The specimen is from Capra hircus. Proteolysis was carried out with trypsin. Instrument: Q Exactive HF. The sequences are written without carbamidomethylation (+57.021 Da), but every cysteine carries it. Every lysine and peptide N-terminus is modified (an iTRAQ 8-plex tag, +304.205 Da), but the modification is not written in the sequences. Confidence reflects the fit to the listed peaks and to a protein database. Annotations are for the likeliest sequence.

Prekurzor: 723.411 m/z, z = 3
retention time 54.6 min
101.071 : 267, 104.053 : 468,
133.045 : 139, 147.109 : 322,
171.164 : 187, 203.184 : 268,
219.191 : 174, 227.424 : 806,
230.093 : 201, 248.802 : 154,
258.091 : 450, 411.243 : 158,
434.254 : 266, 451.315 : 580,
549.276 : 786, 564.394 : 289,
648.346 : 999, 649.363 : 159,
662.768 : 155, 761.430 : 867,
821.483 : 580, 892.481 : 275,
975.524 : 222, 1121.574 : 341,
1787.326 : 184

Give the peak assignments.
- imm Q, 101.071
- imm M, 104.053
- internal PC-CO, 230.093
- internal PC, 258.091
- y4^2, 411.243
- b1, 434.254
- y1, 451.315
- b2, 549.276
- y2, 564.394
- b3, 648.346
- b4, 761.430
- y4, 821.483
- b5, 892.481
- b7, 1121.574

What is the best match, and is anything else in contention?
EN(+0.98)VIMTQILPCIK
Match confidence: 0.99

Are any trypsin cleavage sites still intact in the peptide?
The peptide contains none.

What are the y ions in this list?
y1, y2 and y4.